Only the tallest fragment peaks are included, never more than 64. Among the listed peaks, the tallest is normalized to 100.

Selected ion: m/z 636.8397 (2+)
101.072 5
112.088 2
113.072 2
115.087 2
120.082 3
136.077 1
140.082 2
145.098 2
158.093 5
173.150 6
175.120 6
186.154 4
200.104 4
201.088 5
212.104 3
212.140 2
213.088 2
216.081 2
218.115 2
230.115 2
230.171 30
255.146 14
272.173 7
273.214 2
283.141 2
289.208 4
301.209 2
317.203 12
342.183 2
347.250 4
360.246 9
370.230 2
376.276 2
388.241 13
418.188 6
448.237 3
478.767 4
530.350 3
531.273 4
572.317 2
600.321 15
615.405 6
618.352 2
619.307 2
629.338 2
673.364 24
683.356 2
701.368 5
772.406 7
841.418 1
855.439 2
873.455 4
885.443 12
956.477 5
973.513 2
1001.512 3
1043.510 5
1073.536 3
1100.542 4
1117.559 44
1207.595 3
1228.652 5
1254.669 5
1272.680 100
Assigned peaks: y1 +R 175.120, y2 +P 272.173, y5 +ATQ 572.317, y6 +T 673.364, y8 +PD 885.443, y9 +A 956.477, b1 +[+229.1629]-S 317.203, b2 +A 388.241, b4 +PD 600.321, b5 +T 701.368, b6 +A 772.406, b7 +T 873.455, b8 +Q 1001.512, y1-NH3 158.093, y2-NH3 255.146, b2-H2O 370.230, b5-H2O 683.356, b7-H2O 855.439, a1 289.208, a2 360.246, a8 973.513, p 1272.680, Q immonium 101.072, R-NH3 immonium 112.088, tag ion 230.171
Sequence: [+229.1629]-SAPDTATQPR
Chance of being right: 0.99
Could also be: none
Monoisotopic mass: 1271.6673 Da
Source protein: Adenosylcobinamide kinase (cobU, Q0K7I3)
Protein positions: 34-43
Observed mass: 1271.665 Da

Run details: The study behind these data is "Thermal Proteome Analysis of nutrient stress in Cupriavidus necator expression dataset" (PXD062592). Organism(s): Cupriavidus necator H16. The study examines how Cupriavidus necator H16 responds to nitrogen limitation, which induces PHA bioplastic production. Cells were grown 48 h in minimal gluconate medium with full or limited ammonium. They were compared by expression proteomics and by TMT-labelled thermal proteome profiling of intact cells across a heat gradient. Recorded for this sample: strain: H16; material: cells. Proteins were subjected to digestion with trypsin. The mass spectrometer used for acquisition was Q Exactive. Charge deconvolution was applied to those fragments whose charge was readable.